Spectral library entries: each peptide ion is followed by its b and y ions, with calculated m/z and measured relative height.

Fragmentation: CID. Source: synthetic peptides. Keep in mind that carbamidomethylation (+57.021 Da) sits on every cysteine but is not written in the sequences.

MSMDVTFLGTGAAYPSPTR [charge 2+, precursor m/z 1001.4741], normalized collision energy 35
373.22	77	y3
460.24	13	y9++
460.25	13	y4
465.15	17	b4
510.76	9	y10++
539.27	51	y11++
557.30	864	y5
564.22	18	b5
595.81	13	y12++
665.26	41	b6
669.35	4	y13++
719.87	9	y14++
720.37	999	y6
769.40	12	y15++
791.40	312	y7
812.33	64	b7
862.44	388	y8
892.44	73	y17++
919.46	341	y9
925.42	252	b8
935.95	114	y18++
982.44	77	b9
1020.51	203	y10
1077.53	849	y11
1083.48	112	b10
1140.51	594	b11
1190.62	287	y12
1211.54	103	b12
1282.58	271	b13
1337.68	150	y13
1438.73	174	y14
1445.64	479	b14
1537.80	15	y15
1542.70	28	b15
1629.73	84	b16
1827.83	86	b18

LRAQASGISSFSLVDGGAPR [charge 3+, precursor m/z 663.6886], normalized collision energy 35
229.13	22	y5++
235.15	28	b4++
270.19	26	b2
272.17	347	y2
286.64	18	y6++
314.18	20	b6++
336.18	22	y7++
341.23	47	b3
343.21	188	y3
392.72	15	y8++
399.24	103	b8++
400.23	198	y4
436.24	78	y9++
442.75	109	b9++
457.25	536	y5
469.29	61	b4
486.27	129	b10++
509.77	84	y10++
540.33	103	b5
553.29	77	y11++
559.80	112	b11++
572.28	999	y6
596.80	161	y12++
603.32	262	b12++
627.36	143	b6
653.34	312	y13++
671.35	639	y7
681.85	54	y14++
684.38	115	b7
709.39	859	b14++
725.37	73	y15++
760.89	75	y16++
766.91	410	b15++
784.43	238	y8
795.42	231	b16++
797.46	182	b8
823.93	445	b17++
824.92	89	y17++
859.45	915	b18++
860.44	175	y18++
871.46	348	y9
884.49	86	b9
907.97	58	b19++
938.49	59	y19++
971.53	79	b10
1018.53	53	y10
1105.56	51	y11
1118.60	44	b11
1192.60	52	y12
1205.63	34	b12
1305.68	4	y13
1318.71	29	b13

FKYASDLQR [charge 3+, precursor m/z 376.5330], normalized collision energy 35
152.09	54	y2++
175.12	207	y1
208.63	258	y3++
255.64	30	b4++
266.15	124	y4++
276.17	223	b2
299.16	180	b5++
303.18	999	y2
309.66	312	y5++
345.18	43	y6++
356.67	790	b6++
413.21	217	b7++
416.26	474	y3
426.71	199	y7++
439.23	332	b3
477.24	162	b8++
490.76	466	y8++
510.27	201	b4
531.29	273	y4
597.30	80	b5
618.32	69	y5
689.36	3	y6
712.33	173	b6
825.41	10	b7
852.42	10	y7

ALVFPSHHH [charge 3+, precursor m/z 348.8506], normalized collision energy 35
156.08	7	y1
185.13	123	b2
215.60	1	y3++
259.12	1	y4++
284.20	16	b3
293.14	1	y2
307.64	43	y5++
376.71	1	b7++
381.18	131	y6++
430.19	4	y3
430.71	999	y7++
431.27	999	b4
445.24	7	b8++
487.25	16	y8++
517.23	1	y4
614.28	27	y5
615.35	9	b6
761.35	1	y6